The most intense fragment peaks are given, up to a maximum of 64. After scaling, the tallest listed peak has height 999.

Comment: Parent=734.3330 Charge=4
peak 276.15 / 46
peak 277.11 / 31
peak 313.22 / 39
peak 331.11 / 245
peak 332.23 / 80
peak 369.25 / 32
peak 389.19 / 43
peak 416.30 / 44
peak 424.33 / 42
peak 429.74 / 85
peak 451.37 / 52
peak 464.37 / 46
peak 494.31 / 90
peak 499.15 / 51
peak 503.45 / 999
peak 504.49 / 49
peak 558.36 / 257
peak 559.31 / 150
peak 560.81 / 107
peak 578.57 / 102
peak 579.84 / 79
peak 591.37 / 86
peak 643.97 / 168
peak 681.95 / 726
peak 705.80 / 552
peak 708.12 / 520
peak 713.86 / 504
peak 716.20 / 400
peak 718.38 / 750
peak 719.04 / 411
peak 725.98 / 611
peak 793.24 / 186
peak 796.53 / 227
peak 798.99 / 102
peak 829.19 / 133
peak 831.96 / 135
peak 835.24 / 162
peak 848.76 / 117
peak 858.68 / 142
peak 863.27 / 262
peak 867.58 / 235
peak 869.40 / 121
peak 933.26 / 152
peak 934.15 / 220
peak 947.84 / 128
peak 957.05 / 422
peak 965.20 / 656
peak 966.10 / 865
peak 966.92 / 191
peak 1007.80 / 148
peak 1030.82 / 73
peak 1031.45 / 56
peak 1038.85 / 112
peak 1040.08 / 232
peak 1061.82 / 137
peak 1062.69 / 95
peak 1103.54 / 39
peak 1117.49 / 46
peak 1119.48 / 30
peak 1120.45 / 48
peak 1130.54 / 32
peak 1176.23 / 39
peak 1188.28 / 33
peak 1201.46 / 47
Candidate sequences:
- N[Deamidated]GNM[Oxidation]NHKPQYPHSYEDFKGDVQPSK (confidence 55%)
- NGNM[Oxidation]NHKPQ[Deamidated]YPHSYEDFKGDVQPSK (confidence 15%)
- NGNM[Oxidation]N[Deamidated]HKPQYPHSYEDFKGDVQPSK (confidence 10%)
- NGN[Deamidated]M[Oxidation]NHKPQYPHSYEDFKGDVQPSK (confidence 10%)
The peaks do not settle the modification site.
Measured neutral mass: 2933.303 Da
Peak labels (first sequence): 503.45: y9(2+); 718.38: b12(2+); 965.20: b16(2+); 708.12: y18(3+); 558.36: y5; 331.11: y3; 867.58: y15(2+); 793.24: b20(3+); 858.68: y8 or y15-H2O(2+); 1061.82: y18(2+); 1038.85: b17(2+); 560.81: y10(2+); 429.74: y8(2+); 1120.45: y10; 1201.46: b10; 313.22: y3-H2O

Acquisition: The specimen is from Arabidopsis thaliana. Cleavage enzyme: trypsin. The measurements were made on LTQ Orbitrap Velos. Fragment m/z values are accurate only to about 0.5.